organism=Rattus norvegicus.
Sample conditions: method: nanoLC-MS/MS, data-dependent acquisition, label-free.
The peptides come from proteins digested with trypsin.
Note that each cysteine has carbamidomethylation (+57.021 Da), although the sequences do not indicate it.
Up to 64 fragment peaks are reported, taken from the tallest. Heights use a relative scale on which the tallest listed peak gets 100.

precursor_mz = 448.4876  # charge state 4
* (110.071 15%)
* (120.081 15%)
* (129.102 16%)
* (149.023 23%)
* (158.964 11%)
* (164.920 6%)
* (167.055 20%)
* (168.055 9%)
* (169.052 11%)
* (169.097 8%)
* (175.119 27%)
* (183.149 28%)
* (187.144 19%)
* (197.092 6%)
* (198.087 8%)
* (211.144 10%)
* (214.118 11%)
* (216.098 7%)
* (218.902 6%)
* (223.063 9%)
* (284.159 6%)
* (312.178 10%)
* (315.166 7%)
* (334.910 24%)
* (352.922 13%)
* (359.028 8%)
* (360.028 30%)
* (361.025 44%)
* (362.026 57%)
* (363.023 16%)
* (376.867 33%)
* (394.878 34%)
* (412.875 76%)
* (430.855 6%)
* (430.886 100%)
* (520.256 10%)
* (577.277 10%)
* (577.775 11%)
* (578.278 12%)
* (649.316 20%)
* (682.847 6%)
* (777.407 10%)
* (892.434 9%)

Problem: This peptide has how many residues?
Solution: A total of 15 residues.

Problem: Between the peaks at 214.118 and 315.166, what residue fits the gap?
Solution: Gap: 101.048 | Match: threonine (T) | Residue mass: 101.048

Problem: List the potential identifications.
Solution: VNTLPLNFDKAEHHR, 0.99

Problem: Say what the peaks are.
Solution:
y1 +R: 175.119
y2 +H: 312.178
y4 +EH: 578.278
y5 +A: 649.316
y6 +K: 777.407
y7 +D: 892.434
y8^2+ +F: 520.256
y9^2+ +N: 577.277
b2 +VN: 214.118
b3 +T: 315.166
b2-NH3: 197.092
imm(H): 110.071
imm(F): 120.081
y9^2+ isotope: 577.775